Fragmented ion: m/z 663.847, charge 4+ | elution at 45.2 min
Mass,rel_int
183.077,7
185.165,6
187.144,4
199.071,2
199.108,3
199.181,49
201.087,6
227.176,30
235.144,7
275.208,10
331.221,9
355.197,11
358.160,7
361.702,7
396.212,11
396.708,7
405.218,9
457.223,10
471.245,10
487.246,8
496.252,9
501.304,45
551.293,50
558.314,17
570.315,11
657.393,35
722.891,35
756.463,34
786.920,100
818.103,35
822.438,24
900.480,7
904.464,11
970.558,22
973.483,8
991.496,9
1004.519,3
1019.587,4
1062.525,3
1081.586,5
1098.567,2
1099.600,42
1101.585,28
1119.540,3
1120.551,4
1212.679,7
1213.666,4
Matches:
- EAPVRTPGNSAGADTLTTGVISPERR (60%)
Labelled peaks: 183.077 -> b2-H2O, 201.087 -> b2, 331.221 -> y2, 496.252 -> b10-H2O++, 558.314 -> y10++, 722.891 -> y13++, 786.920 -> y15++, 818.103 -> y24+++, 822.438 -> y16++, 904.464 -> b9-H2O, 991.496 -> b10-H2O, 1062.525 -> b11-H2O
Further peaks fit a co-eluting peptide: ILEDVVGVPEKK, 2+, precursor 663.39. Ions: 227.176 -> b2, 275.208 -> y2, 471.245 -> b4, 501.304 -> y4, 570.315 -> b5, 657.393 -> y6, 756.463 -> y7, 970.558 -> y9, 1099.600 -> y10, 1212.679 -> y11

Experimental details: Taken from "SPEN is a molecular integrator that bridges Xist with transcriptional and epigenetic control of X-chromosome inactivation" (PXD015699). The sample under study is from Mus musculus. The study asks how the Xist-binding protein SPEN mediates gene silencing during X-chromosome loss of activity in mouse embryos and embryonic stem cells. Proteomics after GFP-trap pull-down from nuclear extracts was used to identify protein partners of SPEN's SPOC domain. Conditions of this sample: material: nuclear extract; extract: GFP-trap immunoprecipitate. Enzymatic digestion was performed using trypsin. Acquisition: HCD on Q Exactive HF-X.